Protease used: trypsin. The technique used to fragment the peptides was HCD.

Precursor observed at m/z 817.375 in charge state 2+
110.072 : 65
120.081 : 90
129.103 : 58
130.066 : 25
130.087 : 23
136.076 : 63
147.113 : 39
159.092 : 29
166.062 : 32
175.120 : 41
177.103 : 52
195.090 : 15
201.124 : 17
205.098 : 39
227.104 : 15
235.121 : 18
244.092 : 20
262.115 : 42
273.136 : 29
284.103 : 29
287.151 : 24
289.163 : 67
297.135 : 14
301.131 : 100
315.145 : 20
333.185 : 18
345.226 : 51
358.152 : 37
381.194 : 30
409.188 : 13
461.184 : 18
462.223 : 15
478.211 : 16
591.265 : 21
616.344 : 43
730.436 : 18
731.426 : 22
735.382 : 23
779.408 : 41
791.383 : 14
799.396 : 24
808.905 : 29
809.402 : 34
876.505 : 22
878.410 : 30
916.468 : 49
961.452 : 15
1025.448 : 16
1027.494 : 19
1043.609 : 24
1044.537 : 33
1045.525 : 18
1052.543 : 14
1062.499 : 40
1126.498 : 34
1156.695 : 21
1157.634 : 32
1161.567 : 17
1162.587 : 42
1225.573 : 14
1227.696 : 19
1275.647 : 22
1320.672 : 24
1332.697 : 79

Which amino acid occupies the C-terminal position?
K = lysine.

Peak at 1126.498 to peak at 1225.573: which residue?
The gap is 99.075, which matches valine (V), residue mass 99.068.

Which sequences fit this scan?
GFGFVTM(ox)STVEEADK
Match confidence: confident, 99%

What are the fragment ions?
147.113: y1+
462.223: y4+
591.265: y5+
791.383: y7+
878.410: y8+
1025.448: y9+
1126.498: y10+
1225.573: y11+
205.098: b2+
262.115: b3+
409.188: b4+
129.103: y1-H2O+
130.087: y1-NH3+
961.452: y9-CH4SO+
1062.499: y10-CH4SO+
1161.567: y11-CH4SO+
177.103: a2+
381.194: a4+
120.081: immonium F
Apparently also in the isolation window: QWYLQHYGVDIGR [z=2] - y1+ 175.120, b2+ 315.145, y3+ 345.226, b3+ 478.211, y6+ 616.344, y7+ 779.408, y8+ 916.468, y11+ 1320.672